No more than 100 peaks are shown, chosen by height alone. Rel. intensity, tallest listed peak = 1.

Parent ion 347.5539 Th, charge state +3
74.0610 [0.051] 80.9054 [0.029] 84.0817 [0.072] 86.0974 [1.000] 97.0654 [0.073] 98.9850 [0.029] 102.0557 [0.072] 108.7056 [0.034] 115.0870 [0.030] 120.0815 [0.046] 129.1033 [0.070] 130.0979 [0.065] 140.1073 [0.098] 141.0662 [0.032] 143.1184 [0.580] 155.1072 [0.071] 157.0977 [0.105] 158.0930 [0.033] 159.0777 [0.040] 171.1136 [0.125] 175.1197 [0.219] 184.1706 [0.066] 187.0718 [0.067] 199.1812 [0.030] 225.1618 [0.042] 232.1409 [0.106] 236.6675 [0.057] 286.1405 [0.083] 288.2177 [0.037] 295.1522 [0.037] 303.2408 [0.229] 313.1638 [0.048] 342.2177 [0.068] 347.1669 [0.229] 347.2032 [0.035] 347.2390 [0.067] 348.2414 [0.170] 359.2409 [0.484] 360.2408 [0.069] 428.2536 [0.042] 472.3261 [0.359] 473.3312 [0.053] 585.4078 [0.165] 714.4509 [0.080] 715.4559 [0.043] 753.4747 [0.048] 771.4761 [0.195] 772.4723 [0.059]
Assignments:
- y1 +R, 175.1197
- y2 +K(prop), 359.2409
- y3 +I, 472.3261
- y3 2+, 236.6675
- y4 +I, 585.4078
- y5 +E, 714.4509
- y6 +G, 771.4761
- b2 +GL, 171.1136
- y1-NH3, 158.0930
- y2-NH3, 342.2177
- a2, 143.1184
- int VG-CO, 129.1033
- int VG, 157.0977
- int GE-CO, 159.0777
- int GE, 187.0718
- int VGE, 286.1405
- imm. L/I, 86.0974
- imm. E, 102.0557
- y2 M+1, 360.2408
- y3 M+1, 473.3312
- y5 M+1, 715.4559
First choice: GLVGEIIK(prop)R
Posterior probability: 90%
Mods: propionylation on K8; Chemical formula: C47H85N13O13; Monoisotopic mass: 1039.6390 Da; Precursor mass error: +0.9 ppm; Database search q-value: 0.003; Precursor neutral mass: 1039.640 Da; Residues the ladder does not order: G1-L2

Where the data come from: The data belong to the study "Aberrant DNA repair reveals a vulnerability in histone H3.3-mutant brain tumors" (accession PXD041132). The origin of the sample is Homo sapiens. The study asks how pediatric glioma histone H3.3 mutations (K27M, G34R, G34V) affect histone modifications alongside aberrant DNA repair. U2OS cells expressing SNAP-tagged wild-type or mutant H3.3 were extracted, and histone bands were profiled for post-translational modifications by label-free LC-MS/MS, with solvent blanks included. The sample: strain: U2OS; material: cells (histone gel bands from total extract). Enzyme: trypsin. Instrument = Q Exactive HF; fragmentation = HCD.